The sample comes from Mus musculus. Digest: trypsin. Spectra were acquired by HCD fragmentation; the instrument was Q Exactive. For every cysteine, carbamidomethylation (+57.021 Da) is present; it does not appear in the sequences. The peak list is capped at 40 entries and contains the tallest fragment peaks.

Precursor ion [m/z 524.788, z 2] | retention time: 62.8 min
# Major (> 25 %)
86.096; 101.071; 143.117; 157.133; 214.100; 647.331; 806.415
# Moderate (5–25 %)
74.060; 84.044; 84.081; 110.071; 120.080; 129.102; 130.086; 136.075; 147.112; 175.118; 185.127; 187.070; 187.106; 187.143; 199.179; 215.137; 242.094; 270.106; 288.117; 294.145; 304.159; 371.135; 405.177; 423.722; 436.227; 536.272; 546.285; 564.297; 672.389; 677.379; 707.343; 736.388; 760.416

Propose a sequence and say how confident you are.
ALQTVIEM(ox)K
Estimated confidence: near certain, 99%

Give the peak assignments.
  74.060 T immonium
  84.044 E-H2O immonium
  84.081 K-NH3 immonium
  86.096 L/I immonium
  101.071 Q immonium
  129.102 y1-H2O
  130.086 y1-NH3
  147.112 y1
  157.133 a2
  185.127 b2
  294.145 y2
  405.177 y3-H2O
  423.722 y7-H2O^2
  536.272 y4
  672.389 y6-CH4SO
  736.388 y6
Probable co-eluting peptide: ADTLTLEER, 2+, precursor 524.27. Ions: y1 175.118, b2 187.070, b3 288.117, y2 304.159, y4 546.285, y5 647.331, y6 760.416